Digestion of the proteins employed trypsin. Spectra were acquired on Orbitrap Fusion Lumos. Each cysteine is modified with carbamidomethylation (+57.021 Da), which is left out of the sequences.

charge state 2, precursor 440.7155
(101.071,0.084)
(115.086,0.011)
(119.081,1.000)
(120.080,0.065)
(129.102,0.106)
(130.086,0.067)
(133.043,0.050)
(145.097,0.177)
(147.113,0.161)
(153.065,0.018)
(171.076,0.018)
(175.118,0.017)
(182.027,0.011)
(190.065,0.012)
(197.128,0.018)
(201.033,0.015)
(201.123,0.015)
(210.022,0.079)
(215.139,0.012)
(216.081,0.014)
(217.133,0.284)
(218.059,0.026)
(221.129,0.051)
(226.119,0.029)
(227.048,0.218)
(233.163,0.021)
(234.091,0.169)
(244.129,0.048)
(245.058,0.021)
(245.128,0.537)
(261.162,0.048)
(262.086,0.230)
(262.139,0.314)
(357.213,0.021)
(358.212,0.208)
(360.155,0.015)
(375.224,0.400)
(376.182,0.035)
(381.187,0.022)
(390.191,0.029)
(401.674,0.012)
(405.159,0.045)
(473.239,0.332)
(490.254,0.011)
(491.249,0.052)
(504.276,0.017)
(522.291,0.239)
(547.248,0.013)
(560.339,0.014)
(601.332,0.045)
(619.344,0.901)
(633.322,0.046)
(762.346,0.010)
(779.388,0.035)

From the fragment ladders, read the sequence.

A neutral mass of 879.416 Da follows from the precursor at m/z 440.7155 with charge 2+.

y ladder, read from the C-terminal end, beginning with water plus a proton (19.018):
y1 147.113: +128.095 = K
y2 262.139: +115.026 = D
y3 375.224: +113.085 = L/I
y4 522.291: +147.067 = F
y5 619.344: +97.053 = P
Subtracting the last y ion from MH+: 261.08 = a gap that may be C(+57.02) + T, or M(+15.99) + N (this step gives no order)

Result: [gap 261.08]PFLDK, incomplete where a mass is shown. I and L are not distinguished.

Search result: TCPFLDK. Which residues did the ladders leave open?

261.08: TC[Carbamidomethyl], 261.078 by calculation
Whole peptide: calculated 879.416 Da, measured 879.416.

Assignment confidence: very high, 99%
Assigned peaks: 147.113 [y1] | 262.139 [y2] | 375.224 [y3] | 522.291 [y4] | 619.344 [y5] | 390.191 [y6++] | 262.086 [b2] | 129.102 [y1-H2O] | 130.086 [y1-NH3] | 244.129 [y2-H2O] | 357.213 [y3-H2O] | 504.276 [y4-H2O] | 601.332 [y5-H2O] | 762.346 [y6-NH3] | 381.187 [y6-H2O++] | 234.091 [a2] | 217.133 [int PF-CO] | 233.163 [int FL-CO] | 245.128 [int PF] | 261.162 [int FL] | 358.212 [int PFL] | 405.159 [int CPF] | 473.239 [int PFLD] | 120.080 [immonium F] | 133.043 [immonium C(cam)]